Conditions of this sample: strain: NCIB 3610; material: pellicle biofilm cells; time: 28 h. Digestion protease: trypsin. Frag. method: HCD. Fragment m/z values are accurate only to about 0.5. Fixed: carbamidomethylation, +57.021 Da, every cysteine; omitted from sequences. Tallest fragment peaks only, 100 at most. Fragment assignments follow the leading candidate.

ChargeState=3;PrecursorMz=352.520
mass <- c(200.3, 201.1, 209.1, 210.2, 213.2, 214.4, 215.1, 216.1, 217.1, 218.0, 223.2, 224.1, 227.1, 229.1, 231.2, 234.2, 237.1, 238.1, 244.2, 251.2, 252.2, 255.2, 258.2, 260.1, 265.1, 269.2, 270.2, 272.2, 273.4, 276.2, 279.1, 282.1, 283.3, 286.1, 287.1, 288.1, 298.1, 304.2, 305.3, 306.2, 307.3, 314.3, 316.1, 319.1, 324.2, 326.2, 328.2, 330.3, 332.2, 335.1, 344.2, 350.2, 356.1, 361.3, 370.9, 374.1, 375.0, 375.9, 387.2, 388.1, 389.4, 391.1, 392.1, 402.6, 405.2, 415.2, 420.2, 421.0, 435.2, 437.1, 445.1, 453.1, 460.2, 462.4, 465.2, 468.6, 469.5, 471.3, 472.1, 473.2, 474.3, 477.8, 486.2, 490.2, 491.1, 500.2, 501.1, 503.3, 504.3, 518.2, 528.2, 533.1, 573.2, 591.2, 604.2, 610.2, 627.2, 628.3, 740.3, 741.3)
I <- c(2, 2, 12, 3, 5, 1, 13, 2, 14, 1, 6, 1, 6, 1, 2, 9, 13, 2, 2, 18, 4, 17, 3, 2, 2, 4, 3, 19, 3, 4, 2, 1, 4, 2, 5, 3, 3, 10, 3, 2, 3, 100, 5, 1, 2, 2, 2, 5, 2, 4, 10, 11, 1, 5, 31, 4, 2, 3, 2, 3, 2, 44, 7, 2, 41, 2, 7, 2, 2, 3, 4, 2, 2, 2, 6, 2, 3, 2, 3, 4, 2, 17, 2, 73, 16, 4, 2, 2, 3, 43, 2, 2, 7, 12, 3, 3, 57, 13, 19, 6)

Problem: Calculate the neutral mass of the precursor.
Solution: That works out to 1054.538 Da: (m/z − 1.00728) × 3.

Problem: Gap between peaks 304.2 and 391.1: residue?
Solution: Gap of 86.9 observed, consistent with residue mass 87.0 for serine (S).

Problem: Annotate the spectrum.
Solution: 304.2: y2, 391.1: y3, 490.2: y4, 627.2: y5, 314.3: y5²⁺, 740.3: y6, 370.9: y6²⁺, 420.2: y7²⁺, 477.8: y8²⁺, 217.1: b2, 316.1: b3, 215.1: b4²⁺, 286.1: y2-H2O, 298.1: b3-H2O, 237.1: y4-NH3²⁺ or y4-H2O²⁺, 392.1: y3 M+1, 491.1: y4 M+1, 628.3: y5 M+1, 741.3: y6 M+1

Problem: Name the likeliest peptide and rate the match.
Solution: TDVLHVSER (prob. 0.99)